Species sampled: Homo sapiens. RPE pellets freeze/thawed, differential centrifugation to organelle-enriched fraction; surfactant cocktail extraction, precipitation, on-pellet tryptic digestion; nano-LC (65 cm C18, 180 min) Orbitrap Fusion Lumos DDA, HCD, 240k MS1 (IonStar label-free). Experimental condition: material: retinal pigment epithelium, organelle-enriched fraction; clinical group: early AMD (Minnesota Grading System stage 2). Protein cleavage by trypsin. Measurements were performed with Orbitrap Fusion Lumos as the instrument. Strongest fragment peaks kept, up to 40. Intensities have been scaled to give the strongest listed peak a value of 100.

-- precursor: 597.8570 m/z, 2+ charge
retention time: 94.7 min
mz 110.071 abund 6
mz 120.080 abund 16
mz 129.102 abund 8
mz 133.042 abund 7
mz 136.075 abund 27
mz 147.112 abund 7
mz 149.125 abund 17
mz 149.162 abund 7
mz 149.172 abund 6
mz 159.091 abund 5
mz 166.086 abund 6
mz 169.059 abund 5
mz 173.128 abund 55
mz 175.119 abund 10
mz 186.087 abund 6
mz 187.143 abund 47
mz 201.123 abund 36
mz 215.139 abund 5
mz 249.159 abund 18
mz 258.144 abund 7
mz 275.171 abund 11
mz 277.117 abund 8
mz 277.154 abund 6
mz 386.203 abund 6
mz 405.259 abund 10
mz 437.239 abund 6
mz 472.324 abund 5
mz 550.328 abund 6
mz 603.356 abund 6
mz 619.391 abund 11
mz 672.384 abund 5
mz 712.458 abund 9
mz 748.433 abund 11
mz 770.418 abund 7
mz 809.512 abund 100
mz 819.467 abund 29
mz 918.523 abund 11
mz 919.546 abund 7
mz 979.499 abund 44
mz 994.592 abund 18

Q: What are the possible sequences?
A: SLGQPPLELLK
Confidence in the match: secure, 99%
Next best: none

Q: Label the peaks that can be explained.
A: 809.512 y7; 173.128 a2; 201.123 b2; 994.592 y9; 405.259 y7^2; 712.458 y6; 129.102 y1-H2O; 258.144 b3; 147.112 y1; 186.087 int. GQ; 437.239 int. PPLE; 386.203 b4

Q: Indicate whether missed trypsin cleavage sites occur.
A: Missed cleavages: none.

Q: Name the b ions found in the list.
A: b2, b3 and b4.